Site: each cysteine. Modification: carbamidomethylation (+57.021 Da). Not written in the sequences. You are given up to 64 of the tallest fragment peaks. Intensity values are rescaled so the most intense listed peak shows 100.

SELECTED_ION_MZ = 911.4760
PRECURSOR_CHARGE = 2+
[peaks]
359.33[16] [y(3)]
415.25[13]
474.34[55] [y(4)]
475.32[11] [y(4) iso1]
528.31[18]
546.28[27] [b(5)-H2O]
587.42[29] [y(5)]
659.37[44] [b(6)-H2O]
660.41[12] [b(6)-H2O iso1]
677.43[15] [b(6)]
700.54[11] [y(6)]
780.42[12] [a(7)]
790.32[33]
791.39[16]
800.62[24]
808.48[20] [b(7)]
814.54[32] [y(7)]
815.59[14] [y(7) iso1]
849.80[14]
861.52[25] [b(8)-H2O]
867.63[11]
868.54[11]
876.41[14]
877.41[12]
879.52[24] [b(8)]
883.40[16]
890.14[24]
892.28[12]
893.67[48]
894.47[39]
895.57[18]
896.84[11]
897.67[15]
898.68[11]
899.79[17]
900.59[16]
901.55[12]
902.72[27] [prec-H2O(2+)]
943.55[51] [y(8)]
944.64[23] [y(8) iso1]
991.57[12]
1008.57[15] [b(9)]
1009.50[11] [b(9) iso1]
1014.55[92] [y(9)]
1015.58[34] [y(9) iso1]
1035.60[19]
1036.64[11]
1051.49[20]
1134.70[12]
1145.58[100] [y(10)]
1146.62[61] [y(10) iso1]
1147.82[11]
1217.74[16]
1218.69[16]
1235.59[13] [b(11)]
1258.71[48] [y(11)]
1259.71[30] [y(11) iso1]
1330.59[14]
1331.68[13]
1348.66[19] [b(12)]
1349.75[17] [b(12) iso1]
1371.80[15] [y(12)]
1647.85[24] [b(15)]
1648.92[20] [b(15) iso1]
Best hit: EYGTLLMAENLLDLAR
Estimated probability: 0.99
PTMs: none
Chemical formula: C80H132N20O26S
Theoretical neutral mass: 1820.9342 Da
Precursor mass error: +1.8 ppm
Matched intensity: 63%
Order not shown by the fragments: E1-T4, L14-A15

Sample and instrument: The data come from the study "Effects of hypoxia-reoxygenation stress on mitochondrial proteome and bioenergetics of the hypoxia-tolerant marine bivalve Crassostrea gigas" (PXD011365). The origin of the sample is Magallana gigas. Sample conditions: material: gill mitochondria; extract: phosphoprotein-enriched mitochondrial proteins. Protease: trypsin. Fragments were measured at unit resolution, so match them within 0.5 m/z.